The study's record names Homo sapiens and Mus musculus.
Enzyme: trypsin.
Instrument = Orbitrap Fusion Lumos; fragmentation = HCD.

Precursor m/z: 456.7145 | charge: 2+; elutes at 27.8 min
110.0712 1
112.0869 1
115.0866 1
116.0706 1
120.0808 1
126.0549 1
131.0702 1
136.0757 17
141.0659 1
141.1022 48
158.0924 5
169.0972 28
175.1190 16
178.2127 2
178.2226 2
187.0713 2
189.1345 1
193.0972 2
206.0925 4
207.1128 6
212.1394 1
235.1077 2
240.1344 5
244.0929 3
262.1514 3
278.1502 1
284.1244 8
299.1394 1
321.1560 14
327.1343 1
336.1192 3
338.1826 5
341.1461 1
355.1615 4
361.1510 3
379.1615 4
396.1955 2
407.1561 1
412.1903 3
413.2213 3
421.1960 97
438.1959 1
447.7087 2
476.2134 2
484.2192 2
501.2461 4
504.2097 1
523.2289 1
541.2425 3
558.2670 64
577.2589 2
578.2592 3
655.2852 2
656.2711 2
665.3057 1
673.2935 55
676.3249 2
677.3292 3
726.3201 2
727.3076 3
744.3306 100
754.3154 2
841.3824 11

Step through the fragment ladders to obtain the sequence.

Given a precursor m/z of 456.7145 and a charge of 2+, the neutral mass equals 911.414 Da.

The y series is read from the C-terminus and starts from water plus a proton (19.018):
y1 175.1190: +156.1012 = R
y2 338.1826: +163.0636 = Y
y3 501.2461: +163.0635 = Y
y4 558.2670: +57.0209 = G
y5 673.2935: +115.0265 = D
y6 744.3306: +71.0371 = A
y7 841.3824: +97.0518 = P
What is left from the last y ion to MH+: 71.04 = A

With a proton (1.007) as the starting point, the b ladder from the N-terminus reads:
b2 169.0972: +168.0899 = a gap that could be A + P
b3 240.1344: +71.0372 = A
b4 355.1615: +115.0271 = D

Matched to APADGYYR, 911.414 Da calc.

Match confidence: high, 99%
Interpreted peaks:
immonium R-NH3	112.09
immonium Y	136.08
a2+	141.10
y1-NH3+	158.09
b2+	169.10
y1+	175.12
internal AD	187.07
a3+	212.14
b3+	240.13
internal ADG	244.09
internal PAD	284.12
internal YY-CO	299.14
y2-NH3+	321.16
internal YY	327.13
internal DGY	336.12
y2+	338.18
internal PADG	341.15
b4+	355.16
internal ADGY	407.16
y7++	421.20
precursor-H2O++	447.71
y3-NH3+	484.22
y3+	501.25
internal PADGY	504.21
y4-NH3+	541.24
y4+	558.27
y5-H2O+	655.29
y5-NH3+	656.27
y5+	673.29
y6-H2O+	726.32
y6-NH3+	727.31
y6+	744.33
y7+	841.38